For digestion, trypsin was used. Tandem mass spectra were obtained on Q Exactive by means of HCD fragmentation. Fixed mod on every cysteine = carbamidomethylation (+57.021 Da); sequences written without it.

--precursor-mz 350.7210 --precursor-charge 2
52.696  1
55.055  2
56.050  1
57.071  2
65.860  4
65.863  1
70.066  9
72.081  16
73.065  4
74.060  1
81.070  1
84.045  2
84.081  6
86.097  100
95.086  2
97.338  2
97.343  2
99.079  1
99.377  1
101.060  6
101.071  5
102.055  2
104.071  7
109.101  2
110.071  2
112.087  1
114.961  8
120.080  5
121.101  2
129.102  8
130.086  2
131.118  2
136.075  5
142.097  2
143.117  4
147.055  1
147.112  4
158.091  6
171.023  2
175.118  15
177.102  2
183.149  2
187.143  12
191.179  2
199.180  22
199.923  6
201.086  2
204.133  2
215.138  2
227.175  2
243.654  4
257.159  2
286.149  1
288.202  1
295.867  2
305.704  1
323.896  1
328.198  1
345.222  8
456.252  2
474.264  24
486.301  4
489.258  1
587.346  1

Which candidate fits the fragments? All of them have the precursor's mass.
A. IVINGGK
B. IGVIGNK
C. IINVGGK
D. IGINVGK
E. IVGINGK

Answer: C

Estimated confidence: fairly confident
Peak annotations: imm V = 72.081; imm K-NH3 = 84.081; imm L/I = 86.097; y1-H2O = 129.102; y1-NH3 = 130.086; y1 = 147.112; a2 = 199.180; y2 = 204.133; b2 = 227.175; y5 = 474.264; y6 = 587.346